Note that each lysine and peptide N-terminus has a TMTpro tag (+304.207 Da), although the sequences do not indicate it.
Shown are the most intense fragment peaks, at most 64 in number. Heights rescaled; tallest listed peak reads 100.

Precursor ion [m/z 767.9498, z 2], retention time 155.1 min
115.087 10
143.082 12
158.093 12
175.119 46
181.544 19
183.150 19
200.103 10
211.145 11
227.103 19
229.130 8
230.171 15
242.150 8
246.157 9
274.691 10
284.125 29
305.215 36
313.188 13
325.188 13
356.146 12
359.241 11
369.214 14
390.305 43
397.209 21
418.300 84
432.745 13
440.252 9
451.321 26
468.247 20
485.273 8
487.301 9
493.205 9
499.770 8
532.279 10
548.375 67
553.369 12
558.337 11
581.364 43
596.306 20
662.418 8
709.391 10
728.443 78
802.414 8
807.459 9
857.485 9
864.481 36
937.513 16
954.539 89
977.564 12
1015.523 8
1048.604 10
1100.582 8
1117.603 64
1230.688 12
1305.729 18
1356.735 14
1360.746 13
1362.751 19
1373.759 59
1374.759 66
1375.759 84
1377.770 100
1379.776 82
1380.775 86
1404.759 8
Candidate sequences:
#1 LYPEGLAQLAR (almost certain, 99%)
Calculated monoisotopic mass: 1533.8840 Da; Protein match: V-type proton ATPase subunit d 1 (Atp6v0d1, P51863); Residues: 247-257; Observed mass: 1533.885 Da
Assignments: 175.119 (y1); 246.157 (y2); 359.241 (y3); 487.301 (y4); 558.337 (y5); 728.443 (y7); 857.485 (y8); 954.539 (y9); 1117.603 (y10); 418.300 (b1); 581.364 (b2); 807.459 (b4); 864.481 (b5); 977.564 (b6); 1048.604 (b7); 158.093 (y1-NH3); 229.130 (y2-NH3); 937.513 (y9-NH3); 1100.582 (y10-NH3); 390.305 (a1); 553.369 (a2); 242.150 (GLA internal); 284.125 (PEG internal); 313.188 (LAQ internal); 397.209 (PEGL internal); 468.247 (PEGLA internal); 596.306 (PEGLAQ internal); 305.215 (whole tag)

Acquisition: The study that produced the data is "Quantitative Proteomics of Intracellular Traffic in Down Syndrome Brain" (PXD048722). This sample is of Mus musculus origin. Digestion: trypsin. Measurements were performed with Orbitrap Fusion as the instrument.